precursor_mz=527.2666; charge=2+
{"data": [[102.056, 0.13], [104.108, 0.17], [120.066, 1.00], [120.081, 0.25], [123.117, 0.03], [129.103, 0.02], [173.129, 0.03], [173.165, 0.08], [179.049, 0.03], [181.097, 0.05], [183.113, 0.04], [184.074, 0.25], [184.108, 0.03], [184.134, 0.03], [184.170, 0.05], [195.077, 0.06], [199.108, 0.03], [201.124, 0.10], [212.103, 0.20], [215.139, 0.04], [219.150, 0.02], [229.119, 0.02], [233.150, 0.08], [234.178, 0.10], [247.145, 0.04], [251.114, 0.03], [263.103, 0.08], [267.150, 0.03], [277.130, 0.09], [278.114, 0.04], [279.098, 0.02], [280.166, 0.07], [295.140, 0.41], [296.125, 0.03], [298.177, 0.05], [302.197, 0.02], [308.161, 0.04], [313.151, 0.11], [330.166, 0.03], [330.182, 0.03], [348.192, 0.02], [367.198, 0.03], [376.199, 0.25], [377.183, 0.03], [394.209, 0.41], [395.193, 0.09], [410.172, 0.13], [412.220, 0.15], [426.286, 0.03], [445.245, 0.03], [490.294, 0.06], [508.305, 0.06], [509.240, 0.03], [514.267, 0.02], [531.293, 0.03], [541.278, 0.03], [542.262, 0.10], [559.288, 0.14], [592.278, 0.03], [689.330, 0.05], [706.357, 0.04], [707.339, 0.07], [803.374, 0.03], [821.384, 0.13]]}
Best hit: NPTVFFDIT, probability 99%
PTMs: none
Calculated monoisotopic mass: 1052.5179 Da
Explained intensity: 74%
Backbone bonds with an ion: 7 of 8
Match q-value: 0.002
Protein: Peptidyl-prolyl cis-trans isomerase A (Ppia, P17742)
Position in protein: 3-11
Species: Mus musculus
Residues the ladder does not order: N1-P2
Annotated peaks: 102.056 -> y1-H2O+; 120.066 -> y1+; 120.081 -> Imm-F; 173.129 -> TV-CO internal; 181.097 -> PT-H2O internal; 183.113 -> TV-H2O internal; 184.108 -> a2+; 195.077 -> b2-NH3+; 199.108 -> PT internal; 201.124 -> TV internal; 212.103 -> b2+; 215.139 -> y2-H2O+; 219.150 -> VF-CO internal; 229.119 -> DI internal; 233.150 -> y2+; 247.145 -> VF internal; 263.103 -> FD internal; 280.166 -> PTV-H2O internal; 295.140 -> b3-H2O+; 296.125 -> b3-NH3+; 298.177 -> PTV internal; 313.151 -> b3+; 330.166 -> y3-H2O+; 330.182 -> TVF-H2O internal; 348.192 -> TVF internal; 394.209 -> b4-H2O+; 395.193 -> b4-NH3+; 410.172 -> FFD internal; 412.220 -> b4+; 445.245 -> PTVF internal; 509.240 -> VFFD internal; 531.293 -> a5+; 541.278 -> b5-H2O+; 542.262 -> b5-NH3+; 559.288 -> b5+; 689.330 -> b6-NH3+; 706.357 -> b6+; 707.339 -> PTVFFD internal; 803.374 -> b7-H2O+; 821.384 -> b7+

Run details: Source organism: Mus musculus. The workflow contained no protease digestion step. Peptides were fragmented with HCD.